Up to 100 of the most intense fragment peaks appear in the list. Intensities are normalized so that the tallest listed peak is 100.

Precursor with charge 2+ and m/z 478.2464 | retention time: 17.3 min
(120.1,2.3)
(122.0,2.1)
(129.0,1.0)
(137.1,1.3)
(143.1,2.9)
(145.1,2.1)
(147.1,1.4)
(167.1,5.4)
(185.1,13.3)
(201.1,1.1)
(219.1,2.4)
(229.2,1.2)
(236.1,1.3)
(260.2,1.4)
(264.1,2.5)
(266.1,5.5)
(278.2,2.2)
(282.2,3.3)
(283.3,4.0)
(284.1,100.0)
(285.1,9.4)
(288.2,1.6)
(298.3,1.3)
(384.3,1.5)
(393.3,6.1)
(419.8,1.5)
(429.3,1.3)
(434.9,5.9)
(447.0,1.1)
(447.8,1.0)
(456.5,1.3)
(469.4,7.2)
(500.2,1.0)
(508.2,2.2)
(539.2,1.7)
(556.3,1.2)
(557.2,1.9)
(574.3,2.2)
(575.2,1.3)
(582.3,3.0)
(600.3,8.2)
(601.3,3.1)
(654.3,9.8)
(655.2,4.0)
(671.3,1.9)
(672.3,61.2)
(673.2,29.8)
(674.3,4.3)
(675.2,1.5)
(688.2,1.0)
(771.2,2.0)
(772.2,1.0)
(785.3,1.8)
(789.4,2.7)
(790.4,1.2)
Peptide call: R(+10)DFAGDVR(+10) [confident, 99%]
Mods: a heavy SILAC label on R1 and a heavy SILAC label on R8
Chemical formula: C27[13C]12H62N6[15N]8O13
Matched intensity: 68%
Observed mass: 954.478 Da
Order taken from the database: F3-D6
Peak annotations: 120.1 (F immonium), 167.1 (y1-H2O+), 185.1 (y1+), 266.1 (y2-H2O+), 282.2 (b2+), 284.1 (y2+), 654.3 (b6-H2O+), 672.3 (b6+), 673.2 (b6+ 13C), 789.4 (y7+), 790.4 (y7+ 13C)

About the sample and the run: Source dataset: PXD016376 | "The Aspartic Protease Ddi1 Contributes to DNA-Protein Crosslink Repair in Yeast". In terms of species, the sample is from Saccharomyces cerevisiae. Proteolysis: trypsin. Mass spectrometer Orbitrap Fusion, fragmentation HCD. Fragments were measured at unit resolution, so match them within 0.5 m/z.